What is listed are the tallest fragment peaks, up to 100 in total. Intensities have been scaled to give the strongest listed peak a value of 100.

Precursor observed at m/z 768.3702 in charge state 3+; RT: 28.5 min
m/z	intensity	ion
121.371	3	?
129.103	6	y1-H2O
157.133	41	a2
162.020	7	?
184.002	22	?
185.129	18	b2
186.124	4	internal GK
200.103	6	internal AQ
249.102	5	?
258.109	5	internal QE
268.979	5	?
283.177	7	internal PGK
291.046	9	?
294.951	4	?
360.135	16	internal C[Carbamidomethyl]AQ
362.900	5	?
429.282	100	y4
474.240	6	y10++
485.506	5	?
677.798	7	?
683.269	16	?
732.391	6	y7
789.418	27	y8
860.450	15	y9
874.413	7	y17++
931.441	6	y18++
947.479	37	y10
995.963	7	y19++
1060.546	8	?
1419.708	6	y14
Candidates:
1. ALQENDNVC[Carbamidomethyl]AQLSAGSTDPGKK 0.99
Modified residues: carbamidomethylation on C9
Formula: C93H155N29O37S
Monoisotopic mass: 2302.0859 Da
Precursor error: +1.2 ppm
Explained intensity: 77%
Bond coverage: 10 of 21
Precursor neutral mass: 2302.089 Da
Residues the ladder does not order: A1-L2, D6-V8, C9-L12, S16-D18, P19-K22

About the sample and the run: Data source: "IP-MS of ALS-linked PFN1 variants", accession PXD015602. Organism of origin: Homo sapiens. Proteins were subjected to digestion with trypsin. Instrument and fragmentation method: Q Exactive, HCD.